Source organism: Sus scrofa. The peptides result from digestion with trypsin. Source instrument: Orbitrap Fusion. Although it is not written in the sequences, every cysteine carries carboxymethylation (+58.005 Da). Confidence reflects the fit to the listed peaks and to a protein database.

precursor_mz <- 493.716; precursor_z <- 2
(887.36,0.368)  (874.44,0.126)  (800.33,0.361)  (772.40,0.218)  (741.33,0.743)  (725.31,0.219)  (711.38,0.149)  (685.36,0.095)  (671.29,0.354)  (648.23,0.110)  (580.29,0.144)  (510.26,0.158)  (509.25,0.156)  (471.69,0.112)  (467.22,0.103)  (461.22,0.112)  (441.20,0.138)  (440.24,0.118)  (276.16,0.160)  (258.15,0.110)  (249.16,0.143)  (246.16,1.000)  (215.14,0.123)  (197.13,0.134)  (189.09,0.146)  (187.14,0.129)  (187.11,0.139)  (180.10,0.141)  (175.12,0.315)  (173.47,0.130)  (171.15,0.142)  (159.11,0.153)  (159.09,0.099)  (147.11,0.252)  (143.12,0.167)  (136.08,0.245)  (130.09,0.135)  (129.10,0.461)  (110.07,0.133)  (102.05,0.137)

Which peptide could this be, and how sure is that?
VSECYTAR
Est. probability: 99%

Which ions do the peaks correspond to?
immonium E 102.05 | immonium Y 136.08 | a2 159.11 | y1 175.12 | b2 187.11 | y2 246.16 | y4 510.26 | y5 671.29 | y6 800.33 | y7 887.36